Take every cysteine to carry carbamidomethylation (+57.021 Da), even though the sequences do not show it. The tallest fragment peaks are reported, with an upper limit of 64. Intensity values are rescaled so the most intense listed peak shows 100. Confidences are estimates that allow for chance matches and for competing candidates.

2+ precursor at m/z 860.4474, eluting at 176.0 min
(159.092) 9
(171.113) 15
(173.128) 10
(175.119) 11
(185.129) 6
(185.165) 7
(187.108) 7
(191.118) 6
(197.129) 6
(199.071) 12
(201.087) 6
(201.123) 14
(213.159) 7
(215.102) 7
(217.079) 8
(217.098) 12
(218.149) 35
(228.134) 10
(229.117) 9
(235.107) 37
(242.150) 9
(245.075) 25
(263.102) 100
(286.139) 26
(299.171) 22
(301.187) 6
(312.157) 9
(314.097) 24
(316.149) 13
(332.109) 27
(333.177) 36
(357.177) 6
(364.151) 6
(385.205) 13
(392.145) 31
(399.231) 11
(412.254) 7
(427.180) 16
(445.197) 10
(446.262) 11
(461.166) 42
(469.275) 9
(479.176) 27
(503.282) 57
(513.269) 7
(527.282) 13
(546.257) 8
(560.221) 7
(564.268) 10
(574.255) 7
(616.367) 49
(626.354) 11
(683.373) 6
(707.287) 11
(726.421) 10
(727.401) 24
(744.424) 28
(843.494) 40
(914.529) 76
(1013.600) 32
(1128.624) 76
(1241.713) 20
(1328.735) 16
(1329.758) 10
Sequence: FDESIDVAVQLGIDAK, secure
Intensity explained: 80%
Backbone bonds with an ion: 13 of 15
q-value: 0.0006
Source protein: Large ribosomal subunit protein uL1 (rplA, Q1LI17)
Protein's organism: Cupriavidus metallidurans
Precursor neutral mass: 1718.880 Da
Order not fixed by the main ion series: F1-D2, A15-K16
Peaks accounted for:
- internal VA, 171.113
- internal DV-CO, 187.108
- y2-NH3, 201.123
- internal DV, 215.102
- y2, 218.149
- internal VQ, 228.134
- internal ID, 229.117
- a2, 235.107
- internal QL, 242.150
- internal DE, 245.075
- b2, 263.102
- internal DVA, 286.139
- internal AVQ, 299.171
- internal DES-H2O, 314.097
- y3-NH3, 316.149
- internal DES, 332.109
- y3, 333.177
- internal GIDA, 357.177
- a3, 364.151
- internal DVAV, 385.205
- b3, 392.145
- internal AVQL, 412.254
- y4, 446.262
- b4-H2O, 461.166
- b4, 479.176
- y5, 503.282
- b5-H2O, 574.255
- y6, 616.367
- b6, 707.287
- y7-NH3, 727.401
- y7, 744.424
- y8, 843.494
- y9, 914.529
- y10, 1013.600
- y11, 1128.624
- y12, 1241.713
- y13, 1328.735

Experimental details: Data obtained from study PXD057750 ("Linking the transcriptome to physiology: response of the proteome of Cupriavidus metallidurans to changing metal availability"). This sample is of Cupriavidus metallidurans CH34 origin. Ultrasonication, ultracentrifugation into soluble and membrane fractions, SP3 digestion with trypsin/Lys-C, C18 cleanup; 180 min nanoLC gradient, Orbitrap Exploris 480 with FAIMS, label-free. Recorded for this sample: medium: Tris-buffered mineral salt medium with sodium gluconate. Cleavage enzyme: trypsin. Acquired on Orbitrap Exploris 480 with HCD.